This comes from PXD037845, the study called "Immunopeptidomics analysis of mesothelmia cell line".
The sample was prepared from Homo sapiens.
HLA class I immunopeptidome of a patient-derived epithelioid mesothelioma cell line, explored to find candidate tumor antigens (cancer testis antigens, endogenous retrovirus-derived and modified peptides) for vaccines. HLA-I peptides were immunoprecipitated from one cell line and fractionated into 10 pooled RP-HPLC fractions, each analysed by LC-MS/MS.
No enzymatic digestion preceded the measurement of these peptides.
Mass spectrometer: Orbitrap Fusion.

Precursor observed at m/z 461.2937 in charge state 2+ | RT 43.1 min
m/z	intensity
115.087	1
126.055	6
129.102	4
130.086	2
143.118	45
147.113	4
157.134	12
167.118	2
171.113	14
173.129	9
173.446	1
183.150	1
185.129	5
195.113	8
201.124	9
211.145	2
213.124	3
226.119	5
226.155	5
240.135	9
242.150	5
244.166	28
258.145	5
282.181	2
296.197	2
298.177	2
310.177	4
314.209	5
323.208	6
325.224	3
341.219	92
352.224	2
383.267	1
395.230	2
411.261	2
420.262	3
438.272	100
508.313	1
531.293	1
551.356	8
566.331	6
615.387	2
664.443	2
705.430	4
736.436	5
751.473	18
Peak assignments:
  147.113 y1
  244.166 y2
  341.219 y3
  551.356 y5
  664.443 y6
  751.473 y7
  171.113 b2
  258.145 b3
  129.102 y1-H2O
  130.086 y1-NH3
  226.155 y2-H2O
  323.208 y3-H2O
  240.135 b3-H2O
  143.118 a2
  167.118 internal-PP-CO
  173.129 internal-LS-CO
  183.150 internal-LP-CO
  195.113 internal-PP
  201.124 internal-LS
  211.145 internal-LP
  296.197 internal-LSL-H2O
  298.177 internal-SLP
  314.209 internal-LSL
  411.261 internal-LSLP
Plausible peptides: {"GLSLPLPPK": "85%", "GLSLLPPPK": "10%"}
Chemical formula: C44H76N10O11
Precursor error: +3.6 ppm
Bond coverage: 6 of 8
Protein match: PX domain-containing protein kinase-like protein (PXK, Q7Z7A4)
Position in protein: 70-78